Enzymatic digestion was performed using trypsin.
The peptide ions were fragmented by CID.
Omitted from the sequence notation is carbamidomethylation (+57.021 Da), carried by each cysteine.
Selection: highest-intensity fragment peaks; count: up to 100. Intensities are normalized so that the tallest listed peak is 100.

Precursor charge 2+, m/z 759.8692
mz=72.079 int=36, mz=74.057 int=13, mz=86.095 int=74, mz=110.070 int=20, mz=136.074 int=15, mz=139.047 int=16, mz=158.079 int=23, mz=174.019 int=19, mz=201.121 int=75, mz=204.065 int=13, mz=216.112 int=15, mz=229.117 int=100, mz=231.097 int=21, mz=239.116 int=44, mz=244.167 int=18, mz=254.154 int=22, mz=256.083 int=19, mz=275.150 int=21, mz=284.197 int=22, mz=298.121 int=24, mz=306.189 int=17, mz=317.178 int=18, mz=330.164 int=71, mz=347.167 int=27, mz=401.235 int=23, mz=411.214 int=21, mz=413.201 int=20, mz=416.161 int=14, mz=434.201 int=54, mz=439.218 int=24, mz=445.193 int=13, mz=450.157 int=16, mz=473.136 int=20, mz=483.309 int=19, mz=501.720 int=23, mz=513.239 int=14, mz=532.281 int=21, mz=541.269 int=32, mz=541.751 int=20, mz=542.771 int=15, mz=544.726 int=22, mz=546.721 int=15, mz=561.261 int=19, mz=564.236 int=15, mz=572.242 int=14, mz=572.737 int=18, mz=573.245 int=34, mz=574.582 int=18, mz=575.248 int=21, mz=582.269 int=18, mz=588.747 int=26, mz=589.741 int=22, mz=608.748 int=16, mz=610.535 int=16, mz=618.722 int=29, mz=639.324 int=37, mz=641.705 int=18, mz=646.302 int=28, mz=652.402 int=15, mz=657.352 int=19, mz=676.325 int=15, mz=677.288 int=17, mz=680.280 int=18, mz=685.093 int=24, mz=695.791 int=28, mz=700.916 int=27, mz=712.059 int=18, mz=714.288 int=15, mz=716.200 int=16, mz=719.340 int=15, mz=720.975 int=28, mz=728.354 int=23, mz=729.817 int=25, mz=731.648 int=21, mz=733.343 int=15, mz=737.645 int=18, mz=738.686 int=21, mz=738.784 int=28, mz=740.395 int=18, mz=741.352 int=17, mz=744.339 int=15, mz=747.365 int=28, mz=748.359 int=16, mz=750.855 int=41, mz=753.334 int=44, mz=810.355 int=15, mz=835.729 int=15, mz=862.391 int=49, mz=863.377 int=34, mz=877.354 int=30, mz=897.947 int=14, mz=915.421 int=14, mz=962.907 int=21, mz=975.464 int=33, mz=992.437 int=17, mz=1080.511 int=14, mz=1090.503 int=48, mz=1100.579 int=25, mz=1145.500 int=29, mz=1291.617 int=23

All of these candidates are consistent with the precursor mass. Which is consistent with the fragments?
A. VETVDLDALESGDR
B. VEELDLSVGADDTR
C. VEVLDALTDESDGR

Candidate A, VETVDLDALESGDR. For the b and y ions, the match counts are 10 for A, 2 for B and 3 for C.

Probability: 99%
Marked peaks: imm. V (72.079); imm. L/I (86.095); a2 (201.121); b2 (229.117); b3 (330.164); y3 (347.167); y4 (434.201); int. ETVD (445.193); b6-H2O (639.324); b6 (657.352); y6 (676.325); y7 (747.365); p-H2O^2+ (750.855); y8 (862.391); y9 (975.464); y10 (1090.503)